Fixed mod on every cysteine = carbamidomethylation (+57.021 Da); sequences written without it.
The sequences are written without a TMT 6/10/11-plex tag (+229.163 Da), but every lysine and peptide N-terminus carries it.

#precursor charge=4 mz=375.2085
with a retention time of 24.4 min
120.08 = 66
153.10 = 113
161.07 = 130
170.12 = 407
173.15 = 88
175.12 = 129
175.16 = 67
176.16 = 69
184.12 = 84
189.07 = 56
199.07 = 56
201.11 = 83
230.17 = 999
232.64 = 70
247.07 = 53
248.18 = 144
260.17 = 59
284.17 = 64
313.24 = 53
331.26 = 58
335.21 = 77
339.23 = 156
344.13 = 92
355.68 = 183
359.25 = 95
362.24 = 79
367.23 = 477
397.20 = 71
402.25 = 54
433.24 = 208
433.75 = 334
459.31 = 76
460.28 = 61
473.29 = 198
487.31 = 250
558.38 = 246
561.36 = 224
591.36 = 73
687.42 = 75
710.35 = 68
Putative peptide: HPMDTEVT[Dehydrated]K
ID confidence: 75%
Not ruled out: HPMDT[Dehydrated]EVTK, 10%
Protein: AP-2 complex subunit alpha-2 (AP2A2, O94973)
Location: 859-867
Organism: Homo sapiens
Measured neutral mass: 1496.805 Da
Identified fragments, taking the likeliest candidate:
mz,ion
459.31,y2 +T[Dehydrated]K
558.38,y3 +V
687.42,y4 +E
367.23,b1 +H
184.12,b1²⁺
232.64,b2²⁺ +P
710.35,b4 +MD
355.68,b4²⁺
359.25,y1-NH3
335.21,y4-H2O²⁺
397.20,b5-H2O²⁺
339.23,a1
344.13,internal PMD
230.17,whole tag

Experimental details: This sample is of Homo sapiens origin. Cell pellets lysed in SDT buffer, FASP trypsin digestion, TMT 6-plex labelling, high-pH reverse-phase fractionation, nanoLC C18 separation, Orbitrap data-dependent top10 HCD acquisition in positive mode. Recorded for this sample: strain: SaOS-2; material: osteosarcoma cells; tmt mix: MST4 overexpression and empty vector control, three replicates each. Proteolysis was carried out with trypsin. The instrument in this experiment was Orbitrap Fusion; ions were fragmented by HCD.